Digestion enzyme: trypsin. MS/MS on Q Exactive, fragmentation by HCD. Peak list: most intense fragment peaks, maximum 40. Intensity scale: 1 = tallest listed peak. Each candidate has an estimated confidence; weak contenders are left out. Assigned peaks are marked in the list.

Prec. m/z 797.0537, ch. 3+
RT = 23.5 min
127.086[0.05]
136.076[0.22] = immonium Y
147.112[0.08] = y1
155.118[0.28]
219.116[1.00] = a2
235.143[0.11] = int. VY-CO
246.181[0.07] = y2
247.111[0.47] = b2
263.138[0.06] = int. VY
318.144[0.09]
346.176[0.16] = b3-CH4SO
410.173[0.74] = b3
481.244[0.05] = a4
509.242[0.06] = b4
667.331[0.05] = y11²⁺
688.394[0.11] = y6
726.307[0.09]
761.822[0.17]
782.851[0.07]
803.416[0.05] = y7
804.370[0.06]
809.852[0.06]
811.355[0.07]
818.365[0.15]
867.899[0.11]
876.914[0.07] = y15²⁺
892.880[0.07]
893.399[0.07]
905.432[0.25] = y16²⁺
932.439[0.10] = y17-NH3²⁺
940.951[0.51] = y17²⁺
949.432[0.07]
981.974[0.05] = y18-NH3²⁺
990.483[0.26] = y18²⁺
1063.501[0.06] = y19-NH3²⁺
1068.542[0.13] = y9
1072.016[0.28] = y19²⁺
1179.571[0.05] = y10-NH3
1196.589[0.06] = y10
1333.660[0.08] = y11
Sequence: M(ox)VYVAGGNTFHQHQDTNNLVK [99%]
PTMs: oxidation on M1 | Molecular formula: C103H157N31O33S | Calculated monoisotopic mass: 2388.1281 Da | Precursor mass error: +4.7 ppm | Explained intensity: 78% | Bond coverage: 12 of 20 | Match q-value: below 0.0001